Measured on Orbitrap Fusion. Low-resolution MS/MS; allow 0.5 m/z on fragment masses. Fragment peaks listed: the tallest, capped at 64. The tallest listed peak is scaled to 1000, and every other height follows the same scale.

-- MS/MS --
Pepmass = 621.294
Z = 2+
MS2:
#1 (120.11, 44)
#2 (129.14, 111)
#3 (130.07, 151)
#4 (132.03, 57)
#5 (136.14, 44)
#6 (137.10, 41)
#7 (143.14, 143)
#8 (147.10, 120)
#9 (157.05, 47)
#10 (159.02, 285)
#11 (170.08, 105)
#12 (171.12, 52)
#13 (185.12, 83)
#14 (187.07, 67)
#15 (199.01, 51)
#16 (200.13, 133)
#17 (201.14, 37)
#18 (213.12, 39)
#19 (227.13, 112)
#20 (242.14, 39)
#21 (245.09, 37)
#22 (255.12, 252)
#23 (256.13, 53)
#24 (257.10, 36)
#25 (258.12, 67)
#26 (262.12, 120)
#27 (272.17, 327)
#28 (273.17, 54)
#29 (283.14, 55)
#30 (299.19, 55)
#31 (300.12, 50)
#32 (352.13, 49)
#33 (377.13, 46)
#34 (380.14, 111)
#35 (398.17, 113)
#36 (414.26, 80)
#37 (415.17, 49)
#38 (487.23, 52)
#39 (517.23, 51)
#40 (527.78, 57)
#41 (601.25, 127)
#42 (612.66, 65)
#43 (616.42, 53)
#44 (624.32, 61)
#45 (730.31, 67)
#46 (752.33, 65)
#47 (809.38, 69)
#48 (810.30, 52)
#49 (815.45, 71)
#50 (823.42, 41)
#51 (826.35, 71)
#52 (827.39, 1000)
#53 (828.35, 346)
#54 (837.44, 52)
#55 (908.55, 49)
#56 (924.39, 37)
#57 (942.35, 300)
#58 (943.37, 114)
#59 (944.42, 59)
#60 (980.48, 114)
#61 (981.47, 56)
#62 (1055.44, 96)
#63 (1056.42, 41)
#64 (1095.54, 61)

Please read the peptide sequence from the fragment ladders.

For precursor m/z 621.294 and charge 2+: neutral mass 1240.573 Da.

y ladder (C-terminus first), start = water + proton (19.018):
y? 185.12: +166.10 = a gap, left open
y? 299.19: +114.07 = N
y? 487.23: +188.04 = a gap (could be G + M, or S + T, in either order)
y? 601.25: +114.02 = N
y? 730.31: +129.06 = E
y? 827.39: +97.08 = P
y? 942.35: +114.96 = D
y? 1055.44: +113.09 = L/I
Gap between the last y ion and the whole peptide (MH+): 186.14 = W

The b-ion series, read from the N-terminus, with a start of 1.007 (one proton):
b2 300.12: +299.11 = a gap (could be L/I + W, in either order)
b3 415.17: +115.05 = D

That gives WLDPEN[gap 188.04]N[gap 166.10]; these steps do not settle the rest. Mass does not tell L from I, so L stands for either.

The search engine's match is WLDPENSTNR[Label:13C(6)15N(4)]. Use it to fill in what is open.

ST accounts for the 188.04 gap (calc. 188.080).
R[Label:13C(6)15N(4)] accounts for the 166.10 gap (calc. 166.109).
Total: 1240.571 Da calculated, 1240.573 Da from the precursor.

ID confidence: 0.99
Peak annotations:
y7 827.39
y7 M+1 828.35
a2 272.17
y8 942.35
y5 601.25
b3-NH3 398.17
y9 1055.44
y1 185.12
y7^2+ 414.26
y7-H2O 809.38
y6 730.31
y2 299.19
y4 487.23
b2 300.12
b3 415.17
y9 M+1 1056.42
y8-H2O 924.39